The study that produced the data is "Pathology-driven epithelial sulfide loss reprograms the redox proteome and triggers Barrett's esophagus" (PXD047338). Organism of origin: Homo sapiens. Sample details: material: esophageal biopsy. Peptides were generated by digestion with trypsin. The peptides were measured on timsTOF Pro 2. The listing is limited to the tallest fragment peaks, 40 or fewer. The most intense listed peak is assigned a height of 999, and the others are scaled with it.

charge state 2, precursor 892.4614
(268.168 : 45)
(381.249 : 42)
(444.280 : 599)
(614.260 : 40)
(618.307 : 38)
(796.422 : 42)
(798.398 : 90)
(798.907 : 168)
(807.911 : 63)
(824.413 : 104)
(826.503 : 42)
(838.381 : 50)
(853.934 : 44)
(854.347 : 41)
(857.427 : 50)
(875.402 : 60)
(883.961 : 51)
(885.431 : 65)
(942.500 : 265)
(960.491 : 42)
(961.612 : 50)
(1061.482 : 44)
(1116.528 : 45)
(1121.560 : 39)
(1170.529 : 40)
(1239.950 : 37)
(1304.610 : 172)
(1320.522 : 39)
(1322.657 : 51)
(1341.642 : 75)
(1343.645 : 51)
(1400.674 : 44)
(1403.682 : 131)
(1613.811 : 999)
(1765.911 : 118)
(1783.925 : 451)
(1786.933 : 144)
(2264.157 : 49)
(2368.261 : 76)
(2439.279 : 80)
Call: GLPLVDDGGW[+15.9949]NTVPISK
Estimated probability: 0.35
Measured neutral mass: 1782.908 Da
Explained peaks:
444.280,y4
1304.610,y12
1403.682,y13
1613.811,y15
268.168,b3
381.249,b4
824.413,b9
942.500,y8-H2O
798.398,y15-H2O²⁺
798.907,y15-NH3²⁺
796.422,a9
883.961,precursor-NH3²⁺
1783.925,precursor